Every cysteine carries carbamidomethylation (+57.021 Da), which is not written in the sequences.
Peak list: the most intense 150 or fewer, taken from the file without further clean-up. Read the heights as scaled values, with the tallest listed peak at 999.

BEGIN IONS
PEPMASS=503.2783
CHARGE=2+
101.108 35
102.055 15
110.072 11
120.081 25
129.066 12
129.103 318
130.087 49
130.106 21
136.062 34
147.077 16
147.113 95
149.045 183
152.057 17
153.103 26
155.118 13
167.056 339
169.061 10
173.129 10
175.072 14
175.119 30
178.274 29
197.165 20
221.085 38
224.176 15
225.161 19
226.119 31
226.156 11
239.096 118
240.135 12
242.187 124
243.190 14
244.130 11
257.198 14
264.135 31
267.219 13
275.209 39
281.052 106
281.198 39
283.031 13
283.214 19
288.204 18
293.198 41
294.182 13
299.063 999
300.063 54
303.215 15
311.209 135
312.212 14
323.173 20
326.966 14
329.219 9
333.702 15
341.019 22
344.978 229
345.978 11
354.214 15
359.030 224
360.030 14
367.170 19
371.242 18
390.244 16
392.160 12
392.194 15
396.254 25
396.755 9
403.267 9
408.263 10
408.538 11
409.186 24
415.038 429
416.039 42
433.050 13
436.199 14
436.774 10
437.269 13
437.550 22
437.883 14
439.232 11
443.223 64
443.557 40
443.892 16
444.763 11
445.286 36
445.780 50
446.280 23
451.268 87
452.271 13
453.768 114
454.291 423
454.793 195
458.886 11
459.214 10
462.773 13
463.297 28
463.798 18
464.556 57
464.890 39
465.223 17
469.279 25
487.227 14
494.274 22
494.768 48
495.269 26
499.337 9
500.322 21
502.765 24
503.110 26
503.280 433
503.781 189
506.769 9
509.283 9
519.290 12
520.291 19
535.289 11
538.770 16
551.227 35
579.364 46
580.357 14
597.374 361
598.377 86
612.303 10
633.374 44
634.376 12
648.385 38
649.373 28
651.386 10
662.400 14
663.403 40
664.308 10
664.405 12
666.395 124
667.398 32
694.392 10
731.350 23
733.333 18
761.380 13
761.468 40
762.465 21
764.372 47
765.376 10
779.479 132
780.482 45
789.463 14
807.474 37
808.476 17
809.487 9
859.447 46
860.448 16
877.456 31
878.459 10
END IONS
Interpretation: KLS[Phospho]PPQKK
Probability: 0.99
PTMs: phosphorylation on S3 | Molecular formula: C42H77N12O14P | Mass error: +0.1 ppm | Explained intensity: 43% | Bonds covered: 7 of 7 | Order taken from the database: none
Marked peaks: a1 at 101.108, y1-H2O at 129.103, y1-NH3 at 130.087, y1-H2O M+1 at 130.106, y1 at 147.113, b2-H2O at 224.176, b2-NH3 at 225.161, b2 at 242.187, b2 M+1 at 243.190, y2-H2O at 257.198, y2 at 275.209, b3-H3PO4 at 311.209, b3-H3PO4 M+1 at 312.212, int(PPQ) at 323.173, y6-H3PO4++ at 333.702, int(PQK) at 354.214, y7-H3PO4++ at 390.244, b3-NH3 at 392.160, y3 at 403.267, b4-H3PO4 at 408.263, b3 at 409.186, y7++ at 439.232, int(PPQK) at 451.268, int(PPQK) M+1 at 452.271, parent-H3PO4++ at 454.291, parent-H3PO4++ M+1 at 454.793, parent-H2O++ at 494.274, parent-NH3++ at 494.768, parent-NH3++ M+1 at 495.269, y4 at 500.322, parent++ at 503.280, parent++ M+1 at 503.781, y5 at 597.374, y5 M+1 at 598.377, b6-H3PO4 at 633.374, b6-H3PO4 M+1 at 634.376, y6-H3PO4 at 666.395, y6-H3PO4 M+1 at 667.398, b6 at 731.350, b7-H3PO4 at 761.468, b7-H3PO4 M+1 at 762.465, y6 at 764.372, y6 M+1 at 765.376, y7-H3PO4 at 779.479, y7-H3PO4 M+1 at 780.482, b7 at 859.447, b7 M+1 at 860.448, y7 at 877.456, y7 M+1 at 878.459

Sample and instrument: Species in the dataset: Saccharomyces cerevisiae and Homo sapiens. Conditions of this sample: extract: phosphopeptides (Fe(III)-IMAC enrichment). Measured on Orbitrap Fusion Lumos.